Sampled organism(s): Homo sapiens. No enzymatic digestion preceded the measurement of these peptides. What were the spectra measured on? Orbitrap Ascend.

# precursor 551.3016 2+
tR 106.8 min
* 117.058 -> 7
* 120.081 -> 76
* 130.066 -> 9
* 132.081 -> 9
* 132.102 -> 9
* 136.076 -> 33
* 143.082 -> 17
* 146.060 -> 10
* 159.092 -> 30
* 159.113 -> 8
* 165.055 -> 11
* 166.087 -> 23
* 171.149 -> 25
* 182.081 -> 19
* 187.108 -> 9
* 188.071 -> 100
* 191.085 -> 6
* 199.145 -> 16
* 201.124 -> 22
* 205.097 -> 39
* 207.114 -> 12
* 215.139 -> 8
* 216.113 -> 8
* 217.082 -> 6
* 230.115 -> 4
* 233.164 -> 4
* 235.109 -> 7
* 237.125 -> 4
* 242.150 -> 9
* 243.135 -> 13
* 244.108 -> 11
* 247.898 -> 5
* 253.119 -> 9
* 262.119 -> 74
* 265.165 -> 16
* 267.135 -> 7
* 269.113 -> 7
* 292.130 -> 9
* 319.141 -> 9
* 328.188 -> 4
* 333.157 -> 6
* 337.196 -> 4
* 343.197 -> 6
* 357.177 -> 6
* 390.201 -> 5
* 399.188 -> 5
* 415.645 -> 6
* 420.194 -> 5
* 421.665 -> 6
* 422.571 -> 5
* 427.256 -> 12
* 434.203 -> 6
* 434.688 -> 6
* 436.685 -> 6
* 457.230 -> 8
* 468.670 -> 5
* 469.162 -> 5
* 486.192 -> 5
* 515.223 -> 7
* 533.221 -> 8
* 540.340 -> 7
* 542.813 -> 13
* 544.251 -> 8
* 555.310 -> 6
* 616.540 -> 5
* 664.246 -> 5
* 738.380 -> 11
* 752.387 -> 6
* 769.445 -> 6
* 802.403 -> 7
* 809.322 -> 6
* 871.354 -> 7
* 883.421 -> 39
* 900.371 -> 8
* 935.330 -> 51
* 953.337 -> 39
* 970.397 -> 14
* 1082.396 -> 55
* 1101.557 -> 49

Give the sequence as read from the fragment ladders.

Precursor (2+) at m/z 551.3016: neutral mass 1100.589 Da.

y-ion series, C-terminus onward, starting at 19.018 (water plus a proton):
y1 205.097: +186.079 = W
y2 262.119: +57.022 = G
y3 333.157: +71.038 = A
y4 434.203: +101.046 = T
Remaining mass between the last y ion and MH+: 667.39 = an unresolved gap

The b series is read from the N-terminus and starts from a proton (1.007):
b2 199.145: +198.138 = maybe V + V
b4 427.256: +228.111 = a gap (could be D + L/I, or E + V, or M + P, in either order)
b5 540.340: +113.084 = L/I
b7 769.445: +229.105 = a gap (could be Q + T, in either order)
Remainder from the last b ion to MH+ minus water: 314.14 = a gap (could be Q + W, in either order)

Between the cleavages of b 540.340 and y 434.203, by the precursor mass: 128.06 = Q

So far the sequence reads {198.138}{228.111}LQTAGW, with masses in place of the unread parts. Read L as L or I.

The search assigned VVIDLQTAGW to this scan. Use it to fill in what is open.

- VV: calculated 198.137, observed 198.138
- ID: calculated 228.111, observed 228.111
Peptide mass: 1100.587 Da (calculated).

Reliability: very strong
Peak annotations: y1 at 205.10 | y2 at 262.12 | y3 at 333.16 | y4 at 434.20 | b2 at 199.15 | b4 at 427.26 | b5 at 540.34 | b7 at 769.45 | y2-H2O at 244.11 | y5-H2O at 544.25 | a2 at 171.15 | imm(W) at 159.09